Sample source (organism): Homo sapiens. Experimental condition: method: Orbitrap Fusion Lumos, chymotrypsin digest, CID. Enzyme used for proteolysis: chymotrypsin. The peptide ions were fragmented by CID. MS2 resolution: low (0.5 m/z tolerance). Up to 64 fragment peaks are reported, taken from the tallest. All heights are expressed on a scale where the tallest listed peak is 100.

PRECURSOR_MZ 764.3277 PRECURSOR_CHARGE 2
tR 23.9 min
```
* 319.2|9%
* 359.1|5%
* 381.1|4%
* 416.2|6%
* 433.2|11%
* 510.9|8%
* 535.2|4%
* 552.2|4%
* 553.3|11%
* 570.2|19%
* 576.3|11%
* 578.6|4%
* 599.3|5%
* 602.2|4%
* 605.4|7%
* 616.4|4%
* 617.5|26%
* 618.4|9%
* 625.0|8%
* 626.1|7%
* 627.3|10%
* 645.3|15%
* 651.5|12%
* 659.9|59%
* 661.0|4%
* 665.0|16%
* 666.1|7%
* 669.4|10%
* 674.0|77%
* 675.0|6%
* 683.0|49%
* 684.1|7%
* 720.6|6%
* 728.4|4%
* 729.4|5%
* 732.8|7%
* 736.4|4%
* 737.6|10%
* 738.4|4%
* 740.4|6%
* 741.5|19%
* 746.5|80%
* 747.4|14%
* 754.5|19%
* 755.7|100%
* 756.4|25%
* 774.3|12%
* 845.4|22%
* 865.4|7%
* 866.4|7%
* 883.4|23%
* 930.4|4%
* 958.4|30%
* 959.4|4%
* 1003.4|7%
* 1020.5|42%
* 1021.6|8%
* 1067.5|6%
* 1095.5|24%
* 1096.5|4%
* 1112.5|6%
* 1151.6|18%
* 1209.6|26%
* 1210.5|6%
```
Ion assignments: 319.2 = y2+, 359.1 = b4-H2O+, 416.2 = y3-NH3+, 433.2 = y3+, 510.9 = y8++, 552.2 = y4-H2O+, 553.3 = y4-NH3+, 570.2 = y4+, 576.3 = y9++, 627.3 = b6-H2O+, 645.3 = b6+, 669.4 = y11++, 674.0 = b12++, 736.4 = y6-H2O+, 754.5 = y6+, 755.7 = precursor-H2O++, 756.4 = b7-H2O+, 774.3 = b7+, 845.4 = b8+, 865.4 = y7-H2O+, 866.4 = y7-NH3+, 883.4 = y7+, 958.4 = b9+, 959.4 = b9+ isotope, 1003.4 = y8-NH3+, 1020.5 = y8+, 1021.6 = y8+ isotope, 1067.5 = a10+, 1095.5 = b10+, 1096.5 = b10+ isotope, 1151.6 = y9+, 1209.6 = b11+, 1210.5 = b11+ isotope
Peptide matches:
1) SCSVMHEALHNHY (0.99)
Mods: none; Chemical formula: C64H94N20O20S2; Error: +0.9 ppm; Backbone bonds with an ion: 10 of 12